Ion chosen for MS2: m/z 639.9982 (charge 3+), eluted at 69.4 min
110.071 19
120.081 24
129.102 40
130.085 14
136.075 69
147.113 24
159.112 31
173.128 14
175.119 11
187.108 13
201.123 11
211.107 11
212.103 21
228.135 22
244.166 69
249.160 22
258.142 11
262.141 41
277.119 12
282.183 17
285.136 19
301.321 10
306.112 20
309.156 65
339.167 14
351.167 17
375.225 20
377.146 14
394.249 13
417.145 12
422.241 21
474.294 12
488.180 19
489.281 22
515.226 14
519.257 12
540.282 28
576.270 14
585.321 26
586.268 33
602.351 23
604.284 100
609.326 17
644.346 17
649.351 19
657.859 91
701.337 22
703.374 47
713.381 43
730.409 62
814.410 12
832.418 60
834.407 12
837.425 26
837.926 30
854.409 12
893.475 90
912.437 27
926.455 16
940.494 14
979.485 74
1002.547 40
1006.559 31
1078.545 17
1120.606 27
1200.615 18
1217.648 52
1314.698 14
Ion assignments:
| m/z | ion |
|---|---|
| 147.113 | y1 +K |
| 262.141 | y2 +D |
| 375.225 | y3 +I |
| 474.294 | y4 +V |
| 602.351 | y5 +Q |
| 730.409 | y6 +Q |
| 893.475 | y7 +Y |
| 1006.559 | y8 +L |
| 1120.606 | y9 +N |
| 1217.648 | y10 +P |
| 609.326 | y10 2+ |
| 1314.698 | y11 +P |
| 657.859 | y11 2+ |
| 228.135 | b2 +VQ |
| 604.284 | b6 |
| 701.337 | b7 +P |
| 912.437 | b9 +PN |
| 129.102 | y1-H2O |
| 130.085 | y1-NH3 |
| 585.321 | y5-NH3 |
| 713.381 | y6-NH3 |
| 1200.615 | y10-NH3 |
| 649.351 | y11-NH3 2+ |
| 837.425 | y15-NH3 2+ |
| 211.107 | b2-NH3 |
| 515.226 | b5-H2O |
| 540.282 | b6-CH4SO |
| 586.268 | b6-H2O |
| 212.103 | PN internal |
| 306.112 | M[+15.9949]SA internal |
| 309.156 | PPN internal |
| 422.241 | PPNL internal |
| 519.257 | NLYQ internal |
| 136.075 | immonium Y |
| 837.926 | y15-NH3 2+ iso1 |
Ranking:
- VQM[+15.9949]SAAPPNLYQQVIDK (prob. 99%)
PTMs: oxidation on M3; Molecular formula: C84H136N22O27S; Calculated mass: 1916.9666 Da; Error: +3.2 ppm; Taxon: Toxoplasma gondii; Residues the ladder does not order: V1-Q2, M3-A6

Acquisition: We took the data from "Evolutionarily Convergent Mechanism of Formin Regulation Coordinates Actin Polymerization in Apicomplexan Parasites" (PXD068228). Taxon: Toxoplasma gondii ME49. Sample details: strain: ME49; extract: in-gel tryptic digest. The peptides result from digestion with trypsin. Recorded on Orbitrap Eclipse.